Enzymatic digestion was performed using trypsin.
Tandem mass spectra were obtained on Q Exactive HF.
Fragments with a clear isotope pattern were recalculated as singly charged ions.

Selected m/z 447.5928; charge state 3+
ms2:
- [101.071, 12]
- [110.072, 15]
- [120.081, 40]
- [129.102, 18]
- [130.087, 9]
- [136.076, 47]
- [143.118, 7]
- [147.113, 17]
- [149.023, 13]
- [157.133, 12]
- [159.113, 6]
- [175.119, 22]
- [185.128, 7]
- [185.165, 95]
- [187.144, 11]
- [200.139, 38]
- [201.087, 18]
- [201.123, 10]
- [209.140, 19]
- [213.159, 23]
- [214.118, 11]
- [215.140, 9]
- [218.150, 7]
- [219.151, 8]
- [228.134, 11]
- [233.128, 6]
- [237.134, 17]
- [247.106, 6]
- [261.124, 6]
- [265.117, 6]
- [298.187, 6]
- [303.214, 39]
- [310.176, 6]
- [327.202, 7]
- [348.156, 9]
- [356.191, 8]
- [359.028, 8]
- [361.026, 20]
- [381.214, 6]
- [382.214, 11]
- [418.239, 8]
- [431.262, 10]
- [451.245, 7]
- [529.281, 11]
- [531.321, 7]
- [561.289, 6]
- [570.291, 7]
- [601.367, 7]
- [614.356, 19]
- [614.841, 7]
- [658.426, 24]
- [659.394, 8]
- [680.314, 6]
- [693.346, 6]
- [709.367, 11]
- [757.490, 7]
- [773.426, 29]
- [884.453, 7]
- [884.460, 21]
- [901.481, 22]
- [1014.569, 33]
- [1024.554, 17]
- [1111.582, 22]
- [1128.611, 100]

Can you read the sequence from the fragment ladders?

The precursor appears at m/z 447.5928 with charge 3+; its neutral mass is 1339.757 Da.

From a start of water plus a proton (19.018), the y ions read from the C-terminal end:
y1 175.119: +156.101 = R
y2 303.214: +128.095 = K
y3 418.239: +115.025 = D
y4 531.321: +113.082 = L/I
y6 773.426: +242.105 = a gap that could be N + Q
y7 901.481: +128.055 = Q
y8 1014.569: +113.088 = L/I
y9 1128.611: +114.042 = N
From: last y ion; to: whole peptide (MH+); difference: 212.15 = a gap that could be L/I + V

b series, read from the N-terminus, beginning at a proton (1.007):
b2 213.159: +212.152 = a gap that could be L/I + V
b3 327.202: +114.043 = N

Sequence with mass gaps: [212.152 Da]NLQ[242.105 Da]LDKR. Read L as L or I.

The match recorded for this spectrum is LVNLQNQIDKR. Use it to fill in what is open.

LV weighs 212.152, for the gap of 212.152.
NQ weighs 242.102, for the gap of 242.105.
Peptide mass: 1339.757 Da (calculated).

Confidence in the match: secure
Fragment assignments: imm Q 101.07; y1 175.12; a2 185.17; NL-CO internal 200.14; b2 213.16; VN internal 214.12; NL internal 228.13; y2 303.21; b3-NH3 310.18; b3 327.20; NLQ internal 356.19; y3 418.24; y7²⁺ 451.25; y4 531.32; y6 773.43; y7-NH3 884.46; y7 901.48; y8 1014.57; y9-NH3 1111.58; y9 1128.61